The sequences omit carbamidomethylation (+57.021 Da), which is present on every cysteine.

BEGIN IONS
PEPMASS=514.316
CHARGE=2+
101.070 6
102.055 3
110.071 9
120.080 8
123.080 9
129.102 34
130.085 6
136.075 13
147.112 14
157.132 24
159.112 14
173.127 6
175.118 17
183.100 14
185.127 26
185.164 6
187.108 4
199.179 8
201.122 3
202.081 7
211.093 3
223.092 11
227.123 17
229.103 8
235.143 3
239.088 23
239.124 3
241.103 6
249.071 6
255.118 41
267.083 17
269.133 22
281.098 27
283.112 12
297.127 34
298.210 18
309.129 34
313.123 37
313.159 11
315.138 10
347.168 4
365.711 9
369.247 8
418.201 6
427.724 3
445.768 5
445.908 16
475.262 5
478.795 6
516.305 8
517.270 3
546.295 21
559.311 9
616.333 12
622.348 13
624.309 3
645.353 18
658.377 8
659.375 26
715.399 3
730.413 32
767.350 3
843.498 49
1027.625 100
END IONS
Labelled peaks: 157.13 -> a2; 175.12 -> y1; 185.13 -> b2; 298.21 -> b3; 347.17 -> y3; 365.71 -> y7(2+); 369.25 -> b4; 475.26 -> y4; 478.80 -> y9(2+); 546.30 -> y5; 659.38 -> y6; 730.41 -> y7; 843.50 -> y8
Interpretation: ALLALAKGDR (0.99)
PTMs: none
Formula: C45H82N14O13
Calculated monoisotopic mass: 1026.6186 Da
Share of listed intensity explained: 26%
Bond coverage: 8 of 9
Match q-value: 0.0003
Source protein: Annexin A1 (Anxa1, P10107)
Location: 179-188
Organism: Mus musculus
Precursor neutral mass: 1026.617 Da
Order not fixed by the main ion series: G8-D9

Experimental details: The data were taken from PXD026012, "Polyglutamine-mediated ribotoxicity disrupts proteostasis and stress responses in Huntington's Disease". Organisms in this study: Homo sapiens and Mus musculus. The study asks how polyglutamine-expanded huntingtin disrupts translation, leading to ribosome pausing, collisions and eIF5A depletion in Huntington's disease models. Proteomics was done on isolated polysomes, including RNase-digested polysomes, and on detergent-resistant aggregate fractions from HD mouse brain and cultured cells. Recorded for this sample: method: HCD, Orbitrap MS/MS peak list (MaxQuant). Enzyme: trypsin. Where isotope peaks gave a fragment's charge, it was converted to its singly charged m/z.